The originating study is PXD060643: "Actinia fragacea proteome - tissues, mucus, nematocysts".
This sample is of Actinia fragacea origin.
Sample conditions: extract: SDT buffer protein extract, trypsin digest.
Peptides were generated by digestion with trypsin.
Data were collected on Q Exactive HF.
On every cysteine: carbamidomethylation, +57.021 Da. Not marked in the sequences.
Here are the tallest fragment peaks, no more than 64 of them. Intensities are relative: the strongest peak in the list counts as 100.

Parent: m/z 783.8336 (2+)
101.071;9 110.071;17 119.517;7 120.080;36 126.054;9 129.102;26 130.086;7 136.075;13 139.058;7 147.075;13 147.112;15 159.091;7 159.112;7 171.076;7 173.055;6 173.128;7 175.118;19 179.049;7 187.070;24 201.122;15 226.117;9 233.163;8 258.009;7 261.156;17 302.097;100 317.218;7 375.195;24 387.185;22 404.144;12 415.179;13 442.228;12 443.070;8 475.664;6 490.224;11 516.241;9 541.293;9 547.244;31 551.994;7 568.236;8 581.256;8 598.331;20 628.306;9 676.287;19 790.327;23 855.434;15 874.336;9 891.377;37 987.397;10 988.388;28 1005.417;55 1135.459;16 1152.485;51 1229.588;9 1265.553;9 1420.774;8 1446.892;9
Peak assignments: y1 +K (147.11); y3 +GG (261.16); y4 +N (375.20); y5 +D (490.22); y6 +G (547.24); y8 +NE (790.33); y10 +NT (1005.42); y11 +F (1152.49); b2 +GE (187.07); b3 +D (302.10); b4 +L (415.18); b6 +FN (676.29); b8 +TN (891.38); y1-H2O (129.10); y1-NH3 (130.09); y10-H2O (987.40); y10-NH3 (988.39); y11-NH3 (1135.46); y11-NH3²⁺ (568.24); a4 (387.19); int(GD) (173.06); F immonium (120.08)
Peptide call: GEDLFNTNEGDNGGK
Probability: 99%
Modified residues: none; Molecular formula: C63H95N19O28; Calculated mass: 1565.6594 Da; Precursor mass error: -4.3 ppm; Intensity explained: 63%; From protein: Uncharacterized protein LOC116294986 (LOC116294986, A0A6P8HTI4); Location: 163-177; Cleavage: one end was not made by the enzyme; Stretches of unproven order: G1-E2